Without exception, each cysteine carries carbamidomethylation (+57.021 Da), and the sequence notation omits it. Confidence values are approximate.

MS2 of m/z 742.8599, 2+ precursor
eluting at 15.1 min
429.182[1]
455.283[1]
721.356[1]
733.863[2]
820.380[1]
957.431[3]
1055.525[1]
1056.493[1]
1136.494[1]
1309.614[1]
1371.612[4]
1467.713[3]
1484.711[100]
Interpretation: IWEVHQ[Deamidated]GEGVDSK
Estimated probability: 60%
Annotated peaks:
820.380: y(8)
957.431: y(9)
1056.493: y(10)
1371.612: y(12)
733.863: p-18^2
1484.711: p

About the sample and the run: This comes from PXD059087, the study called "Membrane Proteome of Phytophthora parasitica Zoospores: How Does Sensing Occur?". Sample species: Phytophthora nicotianae. The sample: material: zoospore flagella membrane fraction; time: zoospore stage; medium: V8 liquid medium, then 2% water agar for 7 days, zoospores released in water; extract: membrane-enriched (Mem-PER), SDS-PAGE gel band in-gel tryptic digest. Digestion of the proteins employed trypsin. Recorded on timsTOF Pro.